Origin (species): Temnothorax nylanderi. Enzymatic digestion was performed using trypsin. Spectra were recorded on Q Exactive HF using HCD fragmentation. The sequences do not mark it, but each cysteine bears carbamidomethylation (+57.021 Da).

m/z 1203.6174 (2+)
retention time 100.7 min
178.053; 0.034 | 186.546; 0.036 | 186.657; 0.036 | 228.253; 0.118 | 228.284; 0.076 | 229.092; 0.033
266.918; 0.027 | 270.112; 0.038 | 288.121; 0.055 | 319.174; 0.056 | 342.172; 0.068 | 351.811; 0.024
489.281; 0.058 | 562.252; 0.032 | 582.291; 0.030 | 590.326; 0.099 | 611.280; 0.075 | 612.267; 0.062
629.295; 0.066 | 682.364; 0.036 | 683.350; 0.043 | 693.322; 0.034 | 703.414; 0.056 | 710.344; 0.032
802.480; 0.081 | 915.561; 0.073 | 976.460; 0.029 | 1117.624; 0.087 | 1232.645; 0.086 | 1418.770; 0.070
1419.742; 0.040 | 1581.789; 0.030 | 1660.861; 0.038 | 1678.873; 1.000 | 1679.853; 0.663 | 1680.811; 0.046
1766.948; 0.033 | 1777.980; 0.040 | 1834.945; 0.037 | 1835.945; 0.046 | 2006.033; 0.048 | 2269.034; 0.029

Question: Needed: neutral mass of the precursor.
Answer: The value is 2405.220 Da, the product of (m/z − 1.00728) and 2.

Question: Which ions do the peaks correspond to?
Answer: y3 (319.17), y5 (489.28), y6 (590.33), y7 (703.41), y8 (802.48), y9 (915.56), y11 (1117.62), y12 (1232.65), y14 (1418.77), y16 (1678.87), y18 (1834.95), y20 (2006.03), b3 (288.12), b7 (629.30), y16-18 (1660.86), b3-18 (270.11), b7-18 (611.28), b7-17 (612.27), b8-18 (710.34), int GNG (229.09), int PYSVD (562.25), y18 M+1 (1835.95)

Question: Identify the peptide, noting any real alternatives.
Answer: {"ESAIGNGVPYSVDSDIVITGISGR": "high"}

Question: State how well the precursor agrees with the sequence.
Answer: Theory gives m/z 1203.6110; the error is then +5.3 ppm.

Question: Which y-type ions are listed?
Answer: y3, y5, y6, y7, y8, y9, y11, y12, y14, y16, y18 and y20.

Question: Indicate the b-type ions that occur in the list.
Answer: b3 and b7.

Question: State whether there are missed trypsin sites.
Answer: Count: 0.